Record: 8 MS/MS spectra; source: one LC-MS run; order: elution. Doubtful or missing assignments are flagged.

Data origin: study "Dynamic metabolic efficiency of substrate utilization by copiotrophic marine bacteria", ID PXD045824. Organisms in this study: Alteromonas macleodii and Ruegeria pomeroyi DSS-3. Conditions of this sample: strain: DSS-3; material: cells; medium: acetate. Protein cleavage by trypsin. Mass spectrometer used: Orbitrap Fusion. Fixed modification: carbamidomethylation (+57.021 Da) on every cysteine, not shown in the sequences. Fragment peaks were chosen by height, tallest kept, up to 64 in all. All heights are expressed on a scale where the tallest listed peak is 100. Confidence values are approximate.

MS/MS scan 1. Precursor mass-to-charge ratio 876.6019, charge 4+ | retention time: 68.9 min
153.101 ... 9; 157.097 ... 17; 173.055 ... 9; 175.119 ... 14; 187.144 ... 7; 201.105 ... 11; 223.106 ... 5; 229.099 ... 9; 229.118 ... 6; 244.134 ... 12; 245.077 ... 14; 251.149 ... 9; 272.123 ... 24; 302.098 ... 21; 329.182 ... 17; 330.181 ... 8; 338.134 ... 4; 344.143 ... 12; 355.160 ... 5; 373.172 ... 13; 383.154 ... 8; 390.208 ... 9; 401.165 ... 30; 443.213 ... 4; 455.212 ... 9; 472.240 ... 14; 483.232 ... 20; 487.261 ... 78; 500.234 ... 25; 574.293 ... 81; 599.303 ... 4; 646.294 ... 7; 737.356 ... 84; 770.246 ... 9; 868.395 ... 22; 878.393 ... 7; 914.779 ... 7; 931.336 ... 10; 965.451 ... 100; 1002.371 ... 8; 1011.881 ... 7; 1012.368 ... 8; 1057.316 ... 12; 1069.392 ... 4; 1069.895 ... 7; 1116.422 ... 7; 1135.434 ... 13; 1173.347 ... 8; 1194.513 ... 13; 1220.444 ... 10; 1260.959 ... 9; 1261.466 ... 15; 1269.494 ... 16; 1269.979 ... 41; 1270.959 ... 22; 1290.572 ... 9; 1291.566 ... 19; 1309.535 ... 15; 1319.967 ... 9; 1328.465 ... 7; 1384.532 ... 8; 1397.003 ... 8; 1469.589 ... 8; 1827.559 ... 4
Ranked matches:
* VGDEVVIHCNQDDGDDEHCN(deam)GGDPMYSPSQR (0.98)
Modified residues: deamidation on N20 | Formula: C139H207N43O58S3 | Theoretical neutral mass: 3502.3732 Da | Bonds covered: 19 of 30 | Species: Ruegeria pomeroyi | Stretches of unproven order: H8-D12, G14-H18, G21-D23, S29-Q30
Fragment matches:
153.101 ... 9 = none; 157.097 ... 17 = b2+; 173.055 ... 9 = int. GD; 175.119 ... 14 = y1+; 187.144 ... 7 = none; 201.105 ... 11 = int. PM-CO; 223.106 ... 5 = none; 229.099 ... 9 = int. PM; 229.118 ... 6 = int. EV; 244.134 ... 12 = y4++; 245.077 ... 14 = int. DE; 251.149 ... 9 = int. IH; 272.123 ... 24 = b3+; 302.098 ... 21 = int. GDE; 329.182 ... 17 = none; 330.181 ... 8 = none; 338.134 ... 4 = none; 344.143 ... 12 = int. DEV; 355.160 ... 5 = none; 373.172 ... 13 = a4+; 383.154 ... 8 = b4-H2O+; 390.208 ... 9 = y3+; 401.165 ... 30 = b4+; 443.213 ... 4 = int. DEVV; 455.212 ... 9 = none; 472.240 ... 14 = a5+; 483.232 ... 20 = y8++; 487.261 ... 78 = y4+; 500.234 ... 25 = b5+; 574.293 ... 81 = y5+; 599.303 ... 4 = b6+; 646.294 ... 7 = none; 737.356 ... 84 = y6+; 770.246 ... 9 = none; 868.395 ... 22 = y7+; 878.393 ... 7 = none; 914.779 ... 7 = none; 931.336 ... 10 = y24+++; 965.451 ... 100 = y8+; 1002.371 ... 8 = none; 1011.881 ... 7 = y18++; 1012.368 ... 8 = none; 1057.316 ... 12 = none; 1069.392 ... 4 = y19++; 1069.895 ... 7 = y19++ M+1; 1116.422 ... 7 = y29+++; 1135.434 ... 13 = y30+++; 1173.347 ... 8 = none; 1194.513 ... 13 = y11+; 1220.444 ... 10 = none; 1260.959 ... 9 = b23-H2O++; 1261.466 ... 15 = b23-NH3++; 1269.494 ... 16 = none; 1269.979 ... 41 = b23++; 1270.959 ... 22 = none; 1290.572 ... 9 = none; 1291.566 ... 19 = none; 1309.535 ... 15 = y12+; 1319.967 ... 9 = none; 1328.465 ... 7 = none; 1384.532 ... 8 = none; 1397.003 ... 8 = none; 1469.589 ... 8 = y13+; 1827.559 ... 4 = none

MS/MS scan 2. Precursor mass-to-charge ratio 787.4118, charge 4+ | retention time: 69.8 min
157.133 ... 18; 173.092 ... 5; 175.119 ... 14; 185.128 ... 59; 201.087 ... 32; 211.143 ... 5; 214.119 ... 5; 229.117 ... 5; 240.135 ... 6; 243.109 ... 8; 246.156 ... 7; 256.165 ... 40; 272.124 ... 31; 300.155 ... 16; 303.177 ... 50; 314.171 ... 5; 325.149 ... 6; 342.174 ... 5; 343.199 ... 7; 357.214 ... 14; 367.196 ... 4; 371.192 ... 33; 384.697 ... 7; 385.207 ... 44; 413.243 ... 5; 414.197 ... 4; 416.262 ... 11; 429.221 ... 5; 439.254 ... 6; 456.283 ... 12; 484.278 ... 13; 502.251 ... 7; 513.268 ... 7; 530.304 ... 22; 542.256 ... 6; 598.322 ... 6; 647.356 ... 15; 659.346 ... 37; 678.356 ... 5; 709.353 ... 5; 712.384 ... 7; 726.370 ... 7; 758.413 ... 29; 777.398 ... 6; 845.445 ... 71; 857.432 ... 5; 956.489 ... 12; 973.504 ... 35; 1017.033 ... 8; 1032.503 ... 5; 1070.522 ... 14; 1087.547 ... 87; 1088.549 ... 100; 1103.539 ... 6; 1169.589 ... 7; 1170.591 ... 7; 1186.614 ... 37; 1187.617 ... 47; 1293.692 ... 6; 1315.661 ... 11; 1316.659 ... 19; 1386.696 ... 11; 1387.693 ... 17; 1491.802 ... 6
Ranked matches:
* PAAATTTTAAVSAPGAGSATPTPPSATKPLPEEK (0.50)
Fragment matches:
157.133 ... 18 = none; 173.092 ... 5 = none; 175.119 ... 14 = none; 185.128 ... 59 = none; 201.087 ... 32 = none; 211.143 ... 5 = none; 214.119 ... 5 = none; 229.117 ... 5 = none; 240.135 ... 6 = b3+; 243.109 ... 8 = none; 246.156 ... 7 = none; 256.165 ... 40 = none; 272.124 ... 31 = none; 300.155 ... 16 = none; 303.177 ... 50 = none; 314.171 ... 5 = none; 325.149 ... 6 = none; 342.174 ... 5 = none; 343.199 ... 7 = none; 357.214 ... 14 = none; 367.196 ... 4 = none; 371.192 ... 33 = none; 384.697 ... 7 = none; 385.207 ... 44 = none; 413.243 ... 5 = none; 414.197 ... 4 = none; 416.262 ... 11 = none; 429.221 ... 5 = none; 439.254 ... 6 = none; 456.283 ... 12 = none; 484.278 ... 13 = none; 502.251 ... 7 = y4+; 513.268 ... 7 = b6+; 530.304 ... 22 = none; 542.256 ... 6 = none; 598.322 ... 6 = none; 647.356 ... 15 = y12++; 659.346 ... 37 = none; 678.356 ... 5 = y21+++; 709.353 ... 5 = none; 712.384 ... 7 = y6+; 726.370 ... 7 = none; 758.413 ... 29 = none; 777.398 ... 6 = none; 845.445 ... 71 = none; 857.432 ... 5 = b10+; 956.489 ... 12 = b11+; 973.504 ... 35 = none; 1017.033 ... 8 = y21++; 1032.503 ... 5 = none; 1070.522 ... 14 = none; 1087.547 ... 87 = y23-NH3++; 1088.549 ... 100 = none; 1103.539 ... 6 = none; 1169.589 ... 7 = none; 1170.591 ... 7 = none; 1186.614 ... 37 = none; 1187.617 ... 47 = none; 1293.692 ... 6 = y12+; 1315.661 ... 11 = none; 1316.659 ... 19 = none; 1386.696 ... 11 = none; 1387.693 ... 17 = none; 1491.802 ... 6 = y14+

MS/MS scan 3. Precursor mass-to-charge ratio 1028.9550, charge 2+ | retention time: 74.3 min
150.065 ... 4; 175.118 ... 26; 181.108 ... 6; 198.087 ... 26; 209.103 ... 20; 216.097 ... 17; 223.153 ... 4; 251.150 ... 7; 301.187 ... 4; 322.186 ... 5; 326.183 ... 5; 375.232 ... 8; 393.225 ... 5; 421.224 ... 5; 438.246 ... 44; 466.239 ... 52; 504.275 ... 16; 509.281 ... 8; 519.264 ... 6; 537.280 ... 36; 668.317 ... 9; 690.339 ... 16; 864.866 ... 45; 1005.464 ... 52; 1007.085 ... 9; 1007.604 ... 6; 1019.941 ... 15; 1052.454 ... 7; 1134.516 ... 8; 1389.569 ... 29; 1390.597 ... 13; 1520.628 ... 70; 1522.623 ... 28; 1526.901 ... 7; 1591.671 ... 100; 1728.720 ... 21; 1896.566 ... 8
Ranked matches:
* GSALHAMN(-nh3)GTEPSMGEESIR (0.70)
Fragment matches:
150.065 ... 4 = none; 175.118 ... 26 = y1+; 181.108 ... 6 = int. HA-CO; 198.087 ... 26 = b3-H2O+; 209.103 ... 20 = int. HA; 216.097 ... 17 = b3+; 223.153 ... 4 = int. LH-CO; 251.150 ... 7 = int. LH; 301.187 ... 4 = none; 322.186 ... 5 = int. ALH; 326.183 ... 5 = none; 375.232 ... 8 = y3+; 393.225 ... 5 = int. ALHA; 421.224 ... 5 = none; 438.246 ... 44 = a5+; 466.239 ... 52 = b5+; 504.275 ... 16 = y4+; 509.281 ... 8 = a6+; 519.264 ... 6 = b6-H2O+; 537.280 ... 36 = b6+; 668.317 ... 9 = b7+; 690.339 ... 16 = y6+; 864.866 ... 45 = y16++; 1005.464 ... 52 = y9+; 1007.085 ... 9 = none; 1007.604 ... 6 = none; 1019.941 ... 15 = precursor-H2O++; 1052.454 ... 7 = b11+; 1134.516 ... 8 = y10+; 1389.569 ... 29 = none; 1390.597 ... 13 = none; 1520.628 ... 70 = y14+; 1522.623 ... 28 = none; 1526.901 ... 7 = none; 1591.671 ... 100 = y15+; 1728.720 ... 21 = y16+; 1896.566 ... 8 = none

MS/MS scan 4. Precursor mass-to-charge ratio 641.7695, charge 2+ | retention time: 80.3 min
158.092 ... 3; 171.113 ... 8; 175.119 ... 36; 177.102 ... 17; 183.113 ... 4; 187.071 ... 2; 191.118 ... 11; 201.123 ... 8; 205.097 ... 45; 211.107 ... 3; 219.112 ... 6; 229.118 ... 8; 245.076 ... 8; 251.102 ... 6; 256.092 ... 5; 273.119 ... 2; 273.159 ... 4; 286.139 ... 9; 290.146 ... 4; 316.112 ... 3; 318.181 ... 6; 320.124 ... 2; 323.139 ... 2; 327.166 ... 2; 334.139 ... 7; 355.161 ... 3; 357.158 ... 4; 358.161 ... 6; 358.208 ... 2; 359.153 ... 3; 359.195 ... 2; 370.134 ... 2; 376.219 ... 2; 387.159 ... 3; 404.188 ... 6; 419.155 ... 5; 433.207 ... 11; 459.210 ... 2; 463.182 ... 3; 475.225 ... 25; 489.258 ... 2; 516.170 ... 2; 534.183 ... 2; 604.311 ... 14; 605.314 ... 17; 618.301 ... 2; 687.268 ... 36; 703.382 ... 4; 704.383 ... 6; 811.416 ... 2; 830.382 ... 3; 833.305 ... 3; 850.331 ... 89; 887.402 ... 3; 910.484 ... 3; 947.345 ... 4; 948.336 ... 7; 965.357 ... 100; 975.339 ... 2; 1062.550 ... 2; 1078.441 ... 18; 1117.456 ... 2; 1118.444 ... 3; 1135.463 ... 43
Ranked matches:
* FGLDYN(-nh3)DANDR (0.75)
Fragment matches:
158.092 ... 3 = y1-NH3+; 171.113 ... 8 = int. GL; 175.119 ... 36 = y1+; 177.102 ... 17 = a2+; 183.113 ... 4 = none; 187.071 ... 2 = int. DA; 191.118 ... 11 = none; 201.123 ... 8 = int. LD-CO; 205.097 ... 45 = b2+; 211.107 ... 3 = none; 219.112 ... 6 = none; 229.118 ... 8 = int. LD; 245.076 ... 8 = none; 251.102 ... 6 = none; 256.092 ... 5 = none; 273.119 ... 2 = y2-NH3+; 273.159 ... 4 = none; 286.139 ... 9 = int. GLD; 290.146 ... 4 = y2+; 316.112 ... 3 = none; 318.181 ... 6 = b3+; 320.124 ... 2 = none; 323.139 ... 2 = none; 327.166 ... 2 = none; 334.139 ... 7 = none; 355.161 ... 3 = none; 357.158 ... 4 = none; 358.161 ... 6 = none; 358.208 ... 2 = none; 359.153 ... 3 = none; 359.195 ... 2 = none; 370.134 ... 2 = none; 376.219 ... 2 = none; 387.159 ... 3 = y3-NH3+; 404.188 ... 6 = y3+; 419.155 ... 5 = none; 433.207 ... 11 = b4+; 459.210 ... 2 = none; 463.182 ... 3 = none; 475.225 ... 25 = y4+; 489.258 ... 2 = none; 516.170 ... 2 = none; 534.183 ... 2 = none; 604.311 ... 14 = none; 605.314 ... 17 = none; 618.301 ... 2 = none; 687.268 ... 36 = y6+; 703.382 ... 4 = none; 704.383 ... 6 = none; 811.416 ... 2 = none; 830.382 ... 3 = none; 833.305 ... 3 = y7-NH3+; 850.331 ... 89 = y7+; 887.402 ... 3 = none; 910.484 ... 3 = none; 947.345 ... 4 = y8-H2O+; 948.336 ... 7 = y8-NH3+; 965.357 ... 100 = y8+; 975.339 ... 2 = none; 1062.550 ... 2 = none; 1078.441 ... 18 = y9+; 1117.456 ... 2 = y10-H2O+; 1118.444 ... 3 = y10-NH3+; 1135.463 ... 43 = y10+

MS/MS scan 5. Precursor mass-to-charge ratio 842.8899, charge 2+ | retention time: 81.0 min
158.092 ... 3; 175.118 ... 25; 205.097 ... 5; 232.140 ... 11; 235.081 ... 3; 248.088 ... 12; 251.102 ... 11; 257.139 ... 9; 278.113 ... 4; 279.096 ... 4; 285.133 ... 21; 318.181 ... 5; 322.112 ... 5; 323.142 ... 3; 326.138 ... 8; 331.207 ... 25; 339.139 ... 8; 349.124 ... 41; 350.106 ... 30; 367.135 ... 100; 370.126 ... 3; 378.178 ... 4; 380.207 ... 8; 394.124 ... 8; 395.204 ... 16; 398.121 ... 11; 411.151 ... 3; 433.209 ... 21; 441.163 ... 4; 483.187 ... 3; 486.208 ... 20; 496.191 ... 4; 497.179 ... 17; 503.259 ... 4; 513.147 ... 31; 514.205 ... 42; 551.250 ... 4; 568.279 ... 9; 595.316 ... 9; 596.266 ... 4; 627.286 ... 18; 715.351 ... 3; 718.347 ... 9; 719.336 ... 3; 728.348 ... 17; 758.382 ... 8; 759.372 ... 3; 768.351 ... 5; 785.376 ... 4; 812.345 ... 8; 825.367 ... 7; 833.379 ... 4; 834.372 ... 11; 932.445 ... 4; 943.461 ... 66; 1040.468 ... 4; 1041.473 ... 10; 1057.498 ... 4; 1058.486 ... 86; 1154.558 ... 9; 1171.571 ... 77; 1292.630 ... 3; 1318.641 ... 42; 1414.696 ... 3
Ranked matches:
* DNHFLN(deam)GQYTVYGR (0.99)
Modified residues: deamidation on N6 | Formula: C75H105N21O24 | Theoretical neutral mass: 1683.7641 Da | Bonds covered: 11 of 13 | Species: Ruegeria pomeroyi | Stretches of unproven order: G7-Q8, T10-V11
Fragment matches:
158.092 ... 3 = y1-NH3+; 175.118 ... 25 = y1+; 205.097 ... 5 = none; 232.140 ... 11 = y2+; 235.081 ... 3 = none; 248.088 ... 12 = none; 251.102 ... 11 = none; 257.139 ... 9 = int. HF-CO; 278.113 ... 4 = none; 279.096 ... 4 = none; 285.133 ... 21 = int. HF; 318.181 ... 5 = none; 322.112 ... 5 = none; 323.142 ... 3 = none; 326.138 ... 8 = none; 331.207 ... 25 = none; 339.139 ... 8 = a3+; 349.124 ... 41 = b3-H2O+; 350.106 ... 30 = b3-NH3+; 367.135 ... 100 = b3+; 370.126 ... 3 = none; 378.178 ... 4 = y3-NH3+; 380.207 ... 8 = none; 394.124 ... 8 = none; 395.204 ... 16 = y3+; 398.121 ... 11 = none; 411.151 ... 3 = none; 433.209 ... 21 = int. FLN(deam)G; 441.163 ... 4 = none; 483.187 ... 3 = none; 486.208 ... 20 = a4+; 496.191 ... 4 = b4-H2O+; 497.179 ... 17 = b4-NH3+; 503.259 ... 4 = none; 513.147 ... 31 = none; 514.205 ... 42 = b4+; 551.250 ... 4 = none; 568.279 ... 9 = none; 595.316 ... 9 = y5+; 596.266 ... 4 = none; 627.286 ... 18 = b5+; 715.351 ... 3 = none; 718.347 ... 9 = none; 719.336 ... 3 = none; 728.348 ... 17 = y12++; 758.382 ... 8 = y6+; 759.372 ... 3 = none; 768.351 ... 5 = none; 785.376 ... 4 = y13++; 812.345 ... 8 = none; 825.367 ... 7 = none; 833.379 ... 4 = none; 834.372 ... 11 = precursor-NH3++; 932.445 ... 4 = none; 943.461 ... 66 = y8+; 1040.468 ... 4 = y9-H2O+; 1041.473 ... 10 = y9-NH3+; 1057.498 ... 4 = none; 1058.486 ... 86 = y9+; 1154.558 ... 9 = y10-NH3+; 1171.571 ... 77 = y10+; 1292.630 ... 3 = none; 1318.641 ... 42 = y11+; 1414.696 ... 3 = none

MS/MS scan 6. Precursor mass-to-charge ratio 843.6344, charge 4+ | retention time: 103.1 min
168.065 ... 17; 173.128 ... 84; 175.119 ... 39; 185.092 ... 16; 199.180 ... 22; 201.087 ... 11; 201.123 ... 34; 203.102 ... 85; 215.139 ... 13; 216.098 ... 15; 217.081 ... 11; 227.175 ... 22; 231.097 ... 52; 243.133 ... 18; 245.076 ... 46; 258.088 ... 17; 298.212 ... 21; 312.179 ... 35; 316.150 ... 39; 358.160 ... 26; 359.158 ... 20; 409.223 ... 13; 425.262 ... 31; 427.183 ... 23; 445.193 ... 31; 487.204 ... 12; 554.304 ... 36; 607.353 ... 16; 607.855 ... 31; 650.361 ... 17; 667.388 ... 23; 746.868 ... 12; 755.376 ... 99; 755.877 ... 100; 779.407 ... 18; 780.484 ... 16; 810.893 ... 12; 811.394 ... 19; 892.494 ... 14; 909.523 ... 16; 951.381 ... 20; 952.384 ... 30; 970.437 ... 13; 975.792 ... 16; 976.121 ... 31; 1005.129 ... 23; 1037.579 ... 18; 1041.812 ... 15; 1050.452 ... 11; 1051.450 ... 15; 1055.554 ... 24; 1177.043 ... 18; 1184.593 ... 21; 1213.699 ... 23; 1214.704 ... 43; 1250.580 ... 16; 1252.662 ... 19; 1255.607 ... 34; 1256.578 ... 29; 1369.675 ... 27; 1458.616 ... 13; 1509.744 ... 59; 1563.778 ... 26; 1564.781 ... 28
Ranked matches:
* TEQSPNSQFHASSFMQGHNAEYLEQLYAR at M+1 (0.75)
* TEQSPNSQFHASSFMQ(deam)GHNAEYLEQLYAR (0.05)
Species: Ruegeria pomeroyi
Fragment matches (first sequence):
168.065 ... 17 = none; 173.128 ... 84 = none; 175.119 ... 39 = y1+; 185.092 ... 16 = none; 199.180 ... 22 = none; 201.087 ... 11 = none; 201.123 ... 34 = none; 203.102 ... 85 = a2+; 215.139 ... 13 = none; 216.098 ... 15 = none; 217.081 ... 11 = none; 227.175 ... 22 = none; 231.097 ... 52 = b2+; 243.133 ... 18 = none; 245.076 ... 46 = none; 258.088 ... 17 = none; 298.212 ... 21 = none; 312.179 ... 35 = none; 316.150 ... 39 = none; 358.160 ... 26 = none; 359.158 ... 20 = b3+; 409.223 ... 13 = y3+; 425.262 ... 31 = none; 427.183 ... 23 = none; 445.193 ... 31 = none; 487.204 ... 12 = none; 554.304 ... 36 = none; 607.353 ... 16 = none; 607.855 ... 31 = none; 650.361 ... 17 = y5+; 667.388 ... 23 = none; 746.868 ... 12 = none; 755.376 ... 99 = none; 755.877 ... 100 = none; 779.407 ... 18 = y6+; 780.484 ... 16 = none; 810.893 ... 12 = none; 811.394 ... 19 = none; 892.494 ... 14 = y7+; 909.523 ... 16 = none; 951.381 ... 20 = none; 952.384 ... 30 = none; 970.437 ... 13 = none; 975.792 ... 16 = y25+++; 976.121 ... 31 = y25+++ M+1; 1005.129 ... 23 = none; 1037.579 ... 18 = none; 1041.812 ... 15 = none; 1050.452 ... 11 = none; 1051.450 ... 15 = none; 1055.554 ... 24 = y8+; 1177.043 ... 18 = none; 1184.593 ... 21 = y9+; 1213.699 ... 23 = none; 1214.704 ... 43 = none; 1250.580 ... 16 = none; 1252.662 ... 19 = none; 1255.607 ... 34 = y10+; 1256.578 ... 29 = none; 1369.675 ... 27 = y11+; 1458.616 ... 13 = none; 1509.744 ... 59 = none; 1563.778 ... 26 = y13+; 1564.781 ... 28 = y13+ M+1

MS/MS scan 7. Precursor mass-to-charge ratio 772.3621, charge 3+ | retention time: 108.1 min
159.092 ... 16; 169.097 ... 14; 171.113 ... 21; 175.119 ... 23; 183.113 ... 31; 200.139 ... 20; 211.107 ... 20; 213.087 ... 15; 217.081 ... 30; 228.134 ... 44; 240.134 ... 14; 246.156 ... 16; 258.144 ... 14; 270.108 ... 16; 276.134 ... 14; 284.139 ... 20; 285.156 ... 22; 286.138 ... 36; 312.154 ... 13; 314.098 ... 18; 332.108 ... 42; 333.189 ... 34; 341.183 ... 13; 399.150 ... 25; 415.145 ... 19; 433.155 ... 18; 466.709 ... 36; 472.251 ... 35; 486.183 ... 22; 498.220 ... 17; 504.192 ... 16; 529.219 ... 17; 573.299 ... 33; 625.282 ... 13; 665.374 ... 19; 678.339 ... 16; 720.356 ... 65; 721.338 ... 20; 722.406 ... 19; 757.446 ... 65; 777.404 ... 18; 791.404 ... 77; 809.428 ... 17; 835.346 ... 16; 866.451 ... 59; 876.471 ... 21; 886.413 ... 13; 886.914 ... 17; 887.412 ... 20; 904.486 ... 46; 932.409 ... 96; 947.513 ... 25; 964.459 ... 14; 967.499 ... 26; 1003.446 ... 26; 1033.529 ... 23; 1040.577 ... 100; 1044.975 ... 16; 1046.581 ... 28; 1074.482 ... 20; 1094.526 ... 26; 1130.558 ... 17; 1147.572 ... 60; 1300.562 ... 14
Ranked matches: unknown

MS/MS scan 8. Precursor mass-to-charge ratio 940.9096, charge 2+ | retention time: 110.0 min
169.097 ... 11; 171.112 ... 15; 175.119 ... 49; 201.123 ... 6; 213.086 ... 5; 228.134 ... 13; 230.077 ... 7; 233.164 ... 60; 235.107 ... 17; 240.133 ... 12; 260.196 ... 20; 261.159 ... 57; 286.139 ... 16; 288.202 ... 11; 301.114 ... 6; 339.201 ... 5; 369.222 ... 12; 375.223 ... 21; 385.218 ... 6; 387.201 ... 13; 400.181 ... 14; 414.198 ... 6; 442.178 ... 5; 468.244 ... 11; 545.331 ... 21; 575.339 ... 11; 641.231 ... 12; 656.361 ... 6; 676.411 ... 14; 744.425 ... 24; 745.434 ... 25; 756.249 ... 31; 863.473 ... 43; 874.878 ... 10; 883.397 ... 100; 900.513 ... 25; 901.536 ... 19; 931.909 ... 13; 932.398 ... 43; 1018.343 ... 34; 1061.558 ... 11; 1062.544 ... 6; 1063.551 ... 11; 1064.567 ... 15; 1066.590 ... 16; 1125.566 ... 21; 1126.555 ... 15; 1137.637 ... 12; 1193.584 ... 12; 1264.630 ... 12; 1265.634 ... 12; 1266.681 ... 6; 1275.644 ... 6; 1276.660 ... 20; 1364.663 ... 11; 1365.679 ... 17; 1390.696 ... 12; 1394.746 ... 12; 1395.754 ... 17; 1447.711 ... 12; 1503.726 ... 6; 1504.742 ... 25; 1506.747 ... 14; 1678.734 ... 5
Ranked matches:
* DFGGAGNDFDVNTFNLR with a sodium ion in place of a proton (+21.982 Da) (unlocalised) (0.40)
Fragment matches:
169.097 ... 11 = none; 171.112 ... 15 = none; 175.119 ... 49 = y1+; 201.123 ... 6 = none; 213.086 ... 5 = none; 228.134 ... 13 = none; 230.077 ... 7 = none; 233.164 ... 60 = none; 235.107 ... 17 = a2+; 240.133 ... 12 = none; 260.196 ... 20 = none; 261.159 ... 57 = none; 286.139 ... 16 = none; 288.202 ... 11 = y2+; 301.114 ... 6 = none; 339.201 ... 5 = none; 369.222 ... 12 = none; 375.223 ... 21 = none; 385.218 ... 6 = y3-NH3+; 387.201 ... 13 = none; 400.181 ... 14 = none; 414.198 ... 6 = none; 442.178 ... 5 = none; 468.244 ... 11 = none; 545.331 ... 21 = none; 575.339 ... 11 = none; 641.231 ... 12 = none; 656.361 ... 6 = none; 676.411 ... 14 = none; 744.425 ... 24 = none; 745.434 ... 25 = none; 756.249 ... 31 = b8+; 863.473 ... 43 = y7+; 874.878 ... 10 = y16-NH3++; 883.397 ... 100 = y16++; 900.513 ... 25 = none; 901.536 ... 19 = none; 931.909 ... 13 = precursor-H2O++; 932.398 ... 43 = precursor-NH3++; 1018.343 ... 34 = b10+; 1061.558 ... 11 = none; 1062.544 ... 6 = none; 1063.551 ... 11 = none; 1064.567 ... 15 = none; 1066.590 ... 16 = none; 1125.566 ... 21 = y9+; 1126.555 ... 15 = none; 1137.637 ... 12 = none; 1193.584 ... 12 = none; 1264.630 ... 12 = none; 1265.634 ... 12 = none; 1266.681 ... 6 = none; 1275.644 ... 6 = none; 1276.660 ... 20 = none; 1364.663 ... 11 = none; 1365.679 ... 17 = none; 1390.696 ... 12 = none; 1394.746 ... 12 = none; 1395.754 ... 17 = none; 1447.711 ... 12 = none; 1503.726 ... 6 = none; 1504.742 ... 25 = none; 1506.747 ... 14 = none; 1678.734 ... 5 = none